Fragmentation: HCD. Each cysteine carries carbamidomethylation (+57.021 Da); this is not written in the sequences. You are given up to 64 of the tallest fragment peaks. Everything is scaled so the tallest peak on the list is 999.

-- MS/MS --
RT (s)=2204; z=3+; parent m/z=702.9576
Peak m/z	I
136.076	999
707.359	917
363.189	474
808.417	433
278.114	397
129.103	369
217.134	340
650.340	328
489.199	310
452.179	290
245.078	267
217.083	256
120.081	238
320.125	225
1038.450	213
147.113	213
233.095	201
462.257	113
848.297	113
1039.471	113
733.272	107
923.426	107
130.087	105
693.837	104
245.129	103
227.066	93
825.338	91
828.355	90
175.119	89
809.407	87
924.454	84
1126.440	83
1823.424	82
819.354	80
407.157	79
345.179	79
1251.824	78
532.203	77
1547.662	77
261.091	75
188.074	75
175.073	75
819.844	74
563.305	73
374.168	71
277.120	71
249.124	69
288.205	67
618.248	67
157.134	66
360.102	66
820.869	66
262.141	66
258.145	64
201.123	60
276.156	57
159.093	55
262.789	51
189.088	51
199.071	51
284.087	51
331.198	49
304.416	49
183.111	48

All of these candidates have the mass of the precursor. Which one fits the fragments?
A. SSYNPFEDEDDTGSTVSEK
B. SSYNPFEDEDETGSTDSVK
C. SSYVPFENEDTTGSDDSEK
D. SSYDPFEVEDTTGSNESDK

A: SSYNPFEDEDDTGSTVSEK.

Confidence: almost certain
Peak labels: imm. F 120.081; y1-H2O 129.103; y1-NH3 130.087; imm. Y 136.076; y1 147.113; b2 175.073; internal ST 189.088; internal DT-H2O 199.071; internal TV 201.123; internal DT 217.083; internal PF-CO 217.134; internal ED-H2O 227.066; internal ED 245.078; internal PF 245.129; internal FE-CO 249.124; y2-H2O 258.145; y2 276.156; internal FE 277.120; internal YN 278.114; b3-H2O 320.125; y3-H2O 345.179; internal DED 360.102; y3 363.189; b4 452.179; y4 462.257; internal PFED 489.199; b5-NH3 532.203; y5 563.305; y6 650.340; y7 707.359; internal PFEDED 733.272; y8 808.417; y15-H2O++ 819.354; y15-NH3++ 819.844; b7 825.338; y15++ 828.355; y9 923.426; y10 1038.450